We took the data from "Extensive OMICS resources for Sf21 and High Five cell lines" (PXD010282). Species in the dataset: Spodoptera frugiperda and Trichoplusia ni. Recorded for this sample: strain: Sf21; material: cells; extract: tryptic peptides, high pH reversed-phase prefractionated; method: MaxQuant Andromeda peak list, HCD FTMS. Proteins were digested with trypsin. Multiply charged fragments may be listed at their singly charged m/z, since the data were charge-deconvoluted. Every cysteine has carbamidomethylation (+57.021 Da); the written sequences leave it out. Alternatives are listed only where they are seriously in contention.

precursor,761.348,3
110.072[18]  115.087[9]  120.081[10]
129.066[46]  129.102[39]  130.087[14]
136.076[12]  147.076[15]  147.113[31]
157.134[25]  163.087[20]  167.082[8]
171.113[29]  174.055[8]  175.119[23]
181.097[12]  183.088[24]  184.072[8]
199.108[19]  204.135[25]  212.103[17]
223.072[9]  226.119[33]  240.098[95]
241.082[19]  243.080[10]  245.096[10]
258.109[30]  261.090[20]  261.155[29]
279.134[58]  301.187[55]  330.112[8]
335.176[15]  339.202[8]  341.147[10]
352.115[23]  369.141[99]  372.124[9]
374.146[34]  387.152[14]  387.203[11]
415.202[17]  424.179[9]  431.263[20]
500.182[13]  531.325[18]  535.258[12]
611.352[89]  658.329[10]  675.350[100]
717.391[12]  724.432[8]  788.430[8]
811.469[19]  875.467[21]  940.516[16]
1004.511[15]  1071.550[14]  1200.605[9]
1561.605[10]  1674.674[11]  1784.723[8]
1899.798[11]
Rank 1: ALPTPQLCNAGDHGAEDAEMGK, highly likely, 85%; or other, less likely, 15%
Mods: only the fixed ones
Molecular formula: C93H148N28O35S2
Calculated mass: 2281.0103 Da
Explained intensity: 15%
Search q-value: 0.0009
Precursor neutral mass: 2281.022 Da
Residues the ladder does not order: A1-T4, P5-Q6, C8-D17, A18-E19
Marked peaks: 110.07 H immonium, 129.10 y1-H2O, 130.09 y1-NH3, 147.11 y1, 157.13 a2, 204.14 y2, 335.18 y3, 535.26 y5, 1561.61 y15, 1674.67 y16, 1784.72 y17-H2O, 1899.80 y18